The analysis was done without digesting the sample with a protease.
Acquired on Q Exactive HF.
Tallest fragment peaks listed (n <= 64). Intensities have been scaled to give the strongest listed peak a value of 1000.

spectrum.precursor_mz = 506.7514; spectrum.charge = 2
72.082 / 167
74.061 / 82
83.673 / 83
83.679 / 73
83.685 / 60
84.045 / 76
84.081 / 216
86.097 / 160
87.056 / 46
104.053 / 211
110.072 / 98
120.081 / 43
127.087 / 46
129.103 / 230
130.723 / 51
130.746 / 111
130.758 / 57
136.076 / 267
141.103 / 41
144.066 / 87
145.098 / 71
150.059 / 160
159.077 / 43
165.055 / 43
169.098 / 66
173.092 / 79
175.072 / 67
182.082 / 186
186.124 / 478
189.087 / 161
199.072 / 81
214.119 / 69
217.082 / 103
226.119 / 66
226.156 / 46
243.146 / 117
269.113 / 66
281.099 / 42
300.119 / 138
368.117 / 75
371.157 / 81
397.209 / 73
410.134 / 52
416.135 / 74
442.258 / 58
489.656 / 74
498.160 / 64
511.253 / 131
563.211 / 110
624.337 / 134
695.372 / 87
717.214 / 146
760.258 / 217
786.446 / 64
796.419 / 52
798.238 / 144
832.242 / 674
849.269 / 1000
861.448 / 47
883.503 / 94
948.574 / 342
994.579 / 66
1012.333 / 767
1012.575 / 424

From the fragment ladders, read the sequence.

The precursor at m/z 506.7514, charge 2+, has a neutral mass of 1011.488 Da.

Here is the y series, read from the C-terminus and starting from water plus a proton (19.018):
y1 182.082: +163.064 = Y
y2 269.113: +87.031 = S
y3 397.209: +128.096 = K
y4 511.253: +114.044 = N
y5 624.337: +113.084 = L/I
y6 695.372: +71.035 = A
y7 796.419: +101.047 = T
MH+ minus the last y ion: 216.08 = perhaps C + L/I, or D + T, or E + S (order unknown)

Sequence with mass gaps: (216.08 Da)TALNKSY. L = Leu or Ile.

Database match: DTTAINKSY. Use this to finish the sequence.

DT accounts for the 216.08 gap (calc. 216.075).
Calculated mass 1011.487 Da; observed 1011.488 Da.

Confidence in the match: 99%
Labelled peaks:
ion	m/z
imm T	74.061
imm K-NH3	84.081
imm L/I	86.097
imm N	87.056
imm Y	136.076
y1	182.082
a2	189.087
b2-H2O	199.072
b2	217.082
y2	269.113
b3-H2O	300.119
b4-H2O	371.157
y3	397.209
y4	511.253
y5	624.337
y6	695.372
y7	796.419